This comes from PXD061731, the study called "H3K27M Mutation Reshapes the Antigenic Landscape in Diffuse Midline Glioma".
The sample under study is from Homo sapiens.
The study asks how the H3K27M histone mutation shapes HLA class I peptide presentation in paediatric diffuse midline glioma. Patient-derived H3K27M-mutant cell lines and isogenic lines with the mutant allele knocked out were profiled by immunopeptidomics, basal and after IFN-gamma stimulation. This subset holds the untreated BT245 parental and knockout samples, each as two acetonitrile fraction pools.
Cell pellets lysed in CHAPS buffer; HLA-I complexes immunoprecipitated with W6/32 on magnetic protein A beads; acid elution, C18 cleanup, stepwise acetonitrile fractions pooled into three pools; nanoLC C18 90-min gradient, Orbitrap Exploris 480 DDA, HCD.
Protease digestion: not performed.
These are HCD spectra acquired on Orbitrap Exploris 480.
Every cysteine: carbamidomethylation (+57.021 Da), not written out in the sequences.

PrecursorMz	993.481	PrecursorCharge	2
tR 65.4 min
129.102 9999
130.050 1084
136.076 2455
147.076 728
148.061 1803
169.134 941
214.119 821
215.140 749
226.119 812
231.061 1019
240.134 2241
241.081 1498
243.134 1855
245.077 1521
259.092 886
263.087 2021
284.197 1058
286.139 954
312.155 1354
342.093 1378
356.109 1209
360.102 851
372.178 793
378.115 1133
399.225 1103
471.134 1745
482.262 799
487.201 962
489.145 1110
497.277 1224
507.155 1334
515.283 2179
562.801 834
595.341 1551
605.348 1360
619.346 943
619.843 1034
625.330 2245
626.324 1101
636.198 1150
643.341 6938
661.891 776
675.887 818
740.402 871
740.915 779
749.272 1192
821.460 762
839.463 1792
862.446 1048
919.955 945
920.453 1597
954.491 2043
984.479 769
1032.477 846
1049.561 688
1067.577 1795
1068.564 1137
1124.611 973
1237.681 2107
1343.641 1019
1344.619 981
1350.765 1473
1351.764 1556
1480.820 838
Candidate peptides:
1. (ac)-SEKKQPVDLGLLEEDDE: 99%
Elemental formula: C84H136N20O35 | Calculated monoisotopic mass: 1984.9477 Da | Bonds covered: 15 of 16 | Source protein: 26S proteasome complex subunit SEM1 (SEM1, P60896) | Species: Homo sapiens | Precursor neutral mass: 1984.947 Da | Stretches of unproven order: none
Ions assigned: 130.050 -> b(1) | 148.061 -> y(1) | 215.140 -> LE-CO internal | 226.119 -> QP internal | 231.061 -> DD internal | 241.081 -> b(2)-H2O | 243.134 -> LE internal | 245.077 -> y(2)-H2O | 259.092 -> b(2) | 263.087 -> y(2) | 284.197 -> LGL internal | 286.139 -> DLG internal | 312.155 -> PVD internal | 360.102 -> y(3)-H2O | 372.178 -> LEE internal | 378.115 -> y(3) | 399.225 -> DLGL internal | 482.262 -> PVDLG internal | 487.201 -> LEED internal | 489.145 -> y(4)-H2O | 497.277 -> b(4)-H2O | 507.155 -> y(4) | 515.283 -> b(4) | 562.801 -> b(10)²⁺ | 595.341 -> PVDLGL internal | 619.346 -> b(11)²⁺ | 619.843 -> b(11)²⁺ isotope | 625.330 -> b(5)-H2O | 636.198 -> y(5) | 643.341 -> b(5) | 675.887 -> b(12)²⁺ | 740.402 -> b(6) | 821.460 -> b(7)-H2O | 839.463 -> b(7) | 862.446 -> b(15)²⁺ | 919.955 -> b(16)²⁺ | 920.453 -> y(16)-NH3²⁺ | 954.491 -> b(8) | 984.479 -> parent-H2O²⁺ | 1032.477 -> y(9) | 1049.561 -> b(9)-H2O | 1067.577 -> b(9) | 1237.681 -> b(11) | 1350.765 -> b(12) | 1351.764 -> b(12) isotope